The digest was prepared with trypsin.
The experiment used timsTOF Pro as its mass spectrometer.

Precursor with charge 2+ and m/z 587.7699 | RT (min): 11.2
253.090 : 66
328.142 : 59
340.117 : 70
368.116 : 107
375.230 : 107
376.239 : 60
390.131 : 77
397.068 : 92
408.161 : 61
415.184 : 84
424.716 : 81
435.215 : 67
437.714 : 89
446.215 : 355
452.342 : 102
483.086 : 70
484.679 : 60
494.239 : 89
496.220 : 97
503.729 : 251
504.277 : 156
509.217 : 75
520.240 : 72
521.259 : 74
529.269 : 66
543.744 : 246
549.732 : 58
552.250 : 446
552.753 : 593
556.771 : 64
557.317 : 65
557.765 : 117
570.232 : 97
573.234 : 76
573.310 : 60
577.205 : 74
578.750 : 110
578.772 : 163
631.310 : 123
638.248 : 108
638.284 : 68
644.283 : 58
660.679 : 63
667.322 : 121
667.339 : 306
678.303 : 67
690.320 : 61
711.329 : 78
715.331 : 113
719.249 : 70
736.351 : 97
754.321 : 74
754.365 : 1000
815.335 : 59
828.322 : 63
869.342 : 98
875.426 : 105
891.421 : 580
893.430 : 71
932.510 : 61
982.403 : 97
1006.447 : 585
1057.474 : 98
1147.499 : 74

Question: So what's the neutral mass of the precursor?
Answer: 1173.525 Da, from (m/z − 1.00728) × 2.

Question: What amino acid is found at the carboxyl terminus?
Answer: R, arginine.

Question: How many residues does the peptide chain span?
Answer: Length: 10 residues.

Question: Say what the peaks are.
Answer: 754.37 y6; 552.75 y9++ iso1; 1006.45 y8; 891.42 y7; 552.25 y9++; 446.22 y7++; 667.34 y5; 503.73 y8++; 543.74 y9-NH3++; 578.77 precursor-H2O++; 504.28 y4; 375.23 y3; 736.35 y6-H2O; 253.09 int. DH

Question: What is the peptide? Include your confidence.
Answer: APDHSYESLR
Est. probability: 0.99
Runners-up: none in contention

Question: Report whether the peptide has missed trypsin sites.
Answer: Count: 0.

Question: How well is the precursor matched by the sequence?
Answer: The expected m/z is 587.7780, making the error -13.8 ppm.

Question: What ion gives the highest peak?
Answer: The ion y6 gives the peak at m/z 754.365; it corresponds to the last 6 residues (SYESLR), charge 1+.

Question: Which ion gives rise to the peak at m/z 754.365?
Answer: The ion y6 accounts for m/z 754.365: the last 6 residues (SYESLR), charge 1+.